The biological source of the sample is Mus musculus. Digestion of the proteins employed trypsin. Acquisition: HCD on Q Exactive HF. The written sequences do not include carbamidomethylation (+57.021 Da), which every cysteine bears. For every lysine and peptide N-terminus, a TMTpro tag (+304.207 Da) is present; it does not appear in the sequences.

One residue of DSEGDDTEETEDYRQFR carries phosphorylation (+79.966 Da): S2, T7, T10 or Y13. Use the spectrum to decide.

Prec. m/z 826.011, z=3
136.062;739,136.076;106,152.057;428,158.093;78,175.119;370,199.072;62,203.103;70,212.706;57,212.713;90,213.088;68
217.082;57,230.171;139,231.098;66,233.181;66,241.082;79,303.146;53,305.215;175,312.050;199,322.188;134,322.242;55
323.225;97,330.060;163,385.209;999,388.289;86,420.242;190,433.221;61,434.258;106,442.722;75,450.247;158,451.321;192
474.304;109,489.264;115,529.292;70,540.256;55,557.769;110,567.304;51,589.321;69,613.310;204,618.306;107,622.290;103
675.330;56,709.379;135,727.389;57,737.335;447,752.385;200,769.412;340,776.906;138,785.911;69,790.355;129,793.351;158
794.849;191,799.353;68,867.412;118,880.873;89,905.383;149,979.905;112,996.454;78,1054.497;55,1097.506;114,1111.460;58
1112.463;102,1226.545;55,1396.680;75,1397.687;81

The modified residue is S2: DS[Phospho]EGDDTEETEDYRQFR. It is S2, and not T7, that fits y_11++ at 737.335, y_12++ at 794.849 and y_14++ at 880.873. Ion(s) y_8++ at 557.769, y_11++ at 737.335 and y_12++ at 794.849: match for S2, no match for T10. Putting the modification on S2 matches y_5++ at 385.209, y_11++ at 737.335 and y_5 at 769.412; putting it on Y13 does not.

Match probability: 99%
Fragment matches: immonium Y at 136.076 | y_1-NH3 at 158.093 | y_1 at 175.119 | internal DT-H2O at 199.072 | internal TE-CO at 203.103 | internal TE-H2O at 213.088 | internal DT at 217.082 | internal TE at 231.098 | intact tag at 305.215 | y_2 at 322.188 | y_5++ at 385.209 | b_1 at 420.242 | y_3-NH3 at 433.221 | y_6++ at 442.722 | y_3 at 450.247 | b_2-H3PO4 at 489.264 | y_8++ at 557.769 | y_4-NH3 at 589.321 | b_3-H3PO4 at 618.306 | y_9++ at 622.290 | b_4-H3PO4 at 675.330 | y_11++ at 737.335 | y_5-NH3 at 752.385 | y_5 at 769.412 | b_5-H3PO4 at 790.355 | p-H3PO4+++ at 793.351 | y_12++ at 794.849 | y_6-NH3 at 867.412 | y_14++ at 880.873 | b_6-H3PO4 at 905.383 | y_16-H3PO4++ at 979.905 | y_7-NH3 at 996.454 | y_8-NH3 at 1097.506 | y_9-NH3 at 1226.545